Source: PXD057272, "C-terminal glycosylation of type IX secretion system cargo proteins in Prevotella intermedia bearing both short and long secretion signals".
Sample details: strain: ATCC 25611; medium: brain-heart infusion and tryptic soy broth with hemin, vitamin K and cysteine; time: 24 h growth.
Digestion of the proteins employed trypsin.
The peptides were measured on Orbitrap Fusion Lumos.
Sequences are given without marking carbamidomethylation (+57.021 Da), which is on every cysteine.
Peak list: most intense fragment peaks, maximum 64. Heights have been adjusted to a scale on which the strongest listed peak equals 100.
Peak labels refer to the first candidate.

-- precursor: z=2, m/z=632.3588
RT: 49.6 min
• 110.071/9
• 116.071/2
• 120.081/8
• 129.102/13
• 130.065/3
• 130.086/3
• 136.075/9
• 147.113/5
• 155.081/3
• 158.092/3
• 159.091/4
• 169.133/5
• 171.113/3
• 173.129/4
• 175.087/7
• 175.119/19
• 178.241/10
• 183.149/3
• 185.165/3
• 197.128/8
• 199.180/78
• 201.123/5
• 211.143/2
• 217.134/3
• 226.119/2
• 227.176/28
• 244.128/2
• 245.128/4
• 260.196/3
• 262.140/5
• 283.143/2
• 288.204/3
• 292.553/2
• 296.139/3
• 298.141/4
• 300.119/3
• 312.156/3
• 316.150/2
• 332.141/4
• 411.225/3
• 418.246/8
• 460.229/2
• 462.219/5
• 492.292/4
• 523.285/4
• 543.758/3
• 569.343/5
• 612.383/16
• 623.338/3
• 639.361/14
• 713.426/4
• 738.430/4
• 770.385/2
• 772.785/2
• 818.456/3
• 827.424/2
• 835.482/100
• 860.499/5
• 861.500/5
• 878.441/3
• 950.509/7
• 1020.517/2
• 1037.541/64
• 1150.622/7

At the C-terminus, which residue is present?
Arginine [R].

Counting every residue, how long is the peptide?
11 residues.

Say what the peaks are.
175.119 → y1
288.204 → y2
492.292 → y4
639.361 → y5
738.430 → y6
835.482 → y7
418.246 → y7 2+
950.509 → y8
1037.541 → y9
1150.622 → y10
227.176 → b2
158.092 → y1-NH3
818.456 → y7-NH3
1020.517 → y9-NH3
411.225 → b4-H2O
199.180 → a2
169.133 → int. PV-CO
173.129 → int. IS-CO
197.128 → int. PV
201.123 → int. IS
298.141 → int. ISD-H2O
300.119 → int. SDP
312.156 → int. DPV
316.150 → int. ISD
120.081 → immonium F

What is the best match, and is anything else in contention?
IISDPVFGFIR
Match confidence: high

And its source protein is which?
Phosphohydrolase (CLI71_02410, A0A2A6EHZ1), residues 6 to 16 (not unique: other genes encoding it, 13).

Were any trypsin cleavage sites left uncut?
It has none.

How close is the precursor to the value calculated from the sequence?
From the calculated m/z, 632.3584, an error of +0.6 ppm follows.